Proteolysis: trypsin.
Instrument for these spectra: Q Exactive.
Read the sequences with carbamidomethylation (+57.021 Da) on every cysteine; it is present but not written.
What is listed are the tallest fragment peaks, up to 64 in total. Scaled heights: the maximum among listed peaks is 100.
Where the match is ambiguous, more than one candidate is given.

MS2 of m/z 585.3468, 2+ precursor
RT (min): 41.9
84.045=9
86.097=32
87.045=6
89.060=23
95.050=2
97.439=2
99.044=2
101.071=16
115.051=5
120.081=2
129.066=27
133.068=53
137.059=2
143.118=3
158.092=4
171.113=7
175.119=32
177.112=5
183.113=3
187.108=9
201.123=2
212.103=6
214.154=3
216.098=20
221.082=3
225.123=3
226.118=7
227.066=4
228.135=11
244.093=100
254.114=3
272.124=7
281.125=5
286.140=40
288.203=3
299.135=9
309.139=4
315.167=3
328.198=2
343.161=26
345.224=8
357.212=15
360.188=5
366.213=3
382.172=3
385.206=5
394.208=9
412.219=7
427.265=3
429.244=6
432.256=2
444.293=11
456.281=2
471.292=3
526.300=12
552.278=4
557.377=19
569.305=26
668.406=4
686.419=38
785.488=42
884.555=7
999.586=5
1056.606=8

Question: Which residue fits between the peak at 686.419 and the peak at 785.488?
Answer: The spacing comes out at 99.069. That corresponds to valine (V), residue mass 99.068.

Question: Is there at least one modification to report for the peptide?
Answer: No, none to report.

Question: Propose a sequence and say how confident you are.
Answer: LGDVVEIVGLR [99%]

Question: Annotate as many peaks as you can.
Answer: Imm-E-H2O (84.045) | Imm-L/I (86.097) | a2 (143.118) | y1-NH3 (158.092) | b2 (171.113) | y1 (175.119) | internal-GDV (272.124) | b3 (286.140) | y2 (288.203) | y3-NH3 (328.198) | y3 (345.224) | a4 (357.212) | b4 (385.206) | y4-NH3 (427.265) | y4 (444.293) | y5 (557.377) | y6-H2O (668.406) | y6 (686.419) | y7 (785.488) | y8 (884.555) | y9 (999.586) | y10 (1056.606)

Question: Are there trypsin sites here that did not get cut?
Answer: Zero missed sites.

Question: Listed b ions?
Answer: b2, b3 and b4.

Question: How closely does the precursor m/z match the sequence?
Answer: By calculation the m/z is 585.3481, which means an error of -2.2 ppm.

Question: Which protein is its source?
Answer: Elongation factor Tu (LOC112286856, A0A2K1LBF5, Physcomitrium patens), residues 315 to 325; the same sequence is also encoded elsewhere (other genes: 1).